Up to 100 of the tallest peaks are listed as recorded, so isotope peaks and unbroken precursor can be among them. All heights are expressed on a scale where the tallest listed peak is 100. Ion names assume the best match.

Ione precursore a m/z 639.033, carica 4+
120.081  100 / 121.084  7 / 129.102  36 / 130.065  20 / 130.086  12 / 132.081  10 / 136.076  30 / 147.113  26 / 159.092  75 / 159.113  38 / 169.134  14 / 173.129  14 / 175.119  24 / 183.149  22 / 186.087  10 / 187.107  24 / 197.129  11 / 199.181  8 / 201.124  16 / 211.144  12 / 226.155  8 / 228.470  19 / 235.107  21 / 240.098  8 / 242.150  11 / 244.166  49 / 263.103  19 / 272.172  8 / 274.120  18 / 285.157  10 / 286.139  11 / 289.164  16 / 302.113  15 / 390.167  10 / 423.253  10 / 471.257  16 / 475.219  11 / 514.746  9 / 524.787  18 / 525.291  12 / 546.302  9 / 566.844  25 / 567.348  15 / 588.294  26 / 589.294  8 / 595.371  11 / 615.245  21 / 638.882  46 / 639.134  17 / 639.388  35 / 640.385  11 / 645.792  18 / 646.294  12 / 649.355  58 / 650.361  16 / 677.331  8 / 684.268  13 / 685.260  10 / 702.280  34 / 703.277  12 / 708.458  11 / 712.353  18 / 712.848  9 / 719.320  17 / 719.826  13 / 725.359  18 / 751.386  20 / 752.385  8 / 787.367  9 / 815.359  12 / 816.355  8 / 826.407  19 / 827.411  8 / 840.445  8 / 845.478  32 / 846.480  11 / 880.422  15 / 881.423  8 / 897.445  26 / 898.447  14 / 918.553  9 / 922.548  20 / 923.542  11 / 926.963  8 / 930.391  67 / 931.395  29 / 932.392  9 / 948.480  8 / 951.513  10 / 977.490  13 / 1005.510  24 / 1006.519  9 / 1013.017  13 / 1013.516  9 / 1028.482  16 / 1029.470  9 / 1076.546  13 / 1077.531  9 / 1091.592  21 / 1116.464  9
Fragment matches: 147.113 y1 +K | 244.166 y2 +P | 187.107 y3^2+ +E | 588.294 y5 +QS | 725.359 y6 +H | 826.407 y7 +T | 897.445 y8 +A | 1028.482 y9 +M | 514.746 y9^2+ | 645.792 y11^2+ +DF | 719.320 y12^2+ +F | 615.245 b5 | 702.280 b6 +S | 815.359 b7 +L | 930.391 b8 +D | 1116.464 b9 +W | 129.102 y1-18 | 130.086 y1-17 | 226.155 y2-18 | 286.139 y5-17^2+ | 880.422 y8-17 | 684.268 b6-18 | 685.260 b6-17 | 787.367 a7 | 120.081 immonium F | 159.092 immonium W | 121.084 immonium F isotope | 589.294 y5 isotope | 646.294 y11^2+ isotope | 719.826 y12^2+ isotope | 816.355 b7 isotope | 827.411 y7 isotope | 881.423 y8-17 isotope | 898.447 y8 isotope | 931.395 b8 isotope | 932.392 b8 2nd isotope
Candidate peptides:
* NNRDDSLDWFDFMATHQSEPK, 0.99
Molecular formula: C110H157N31O38S
Calculated mass: 2552.1027 Da
Cleavages seen: 14 of 20
Order not shown by the fragments: N1-D5, D11-F12, Q17-S18

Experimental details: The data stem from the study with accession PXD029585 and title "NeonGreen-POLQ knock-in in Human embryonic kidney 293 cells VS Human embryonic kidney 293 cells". Sample from Homo sapiens. Experimental condition: strain: HEK-293T; material: nuclear extract; extract: mNeonGreen-Trap immunoprecipitation. The digesting enzyme was trypsin. The peptide ions were fragmented by HCD; the mass spectrometer was Orbitrap Exploris 480.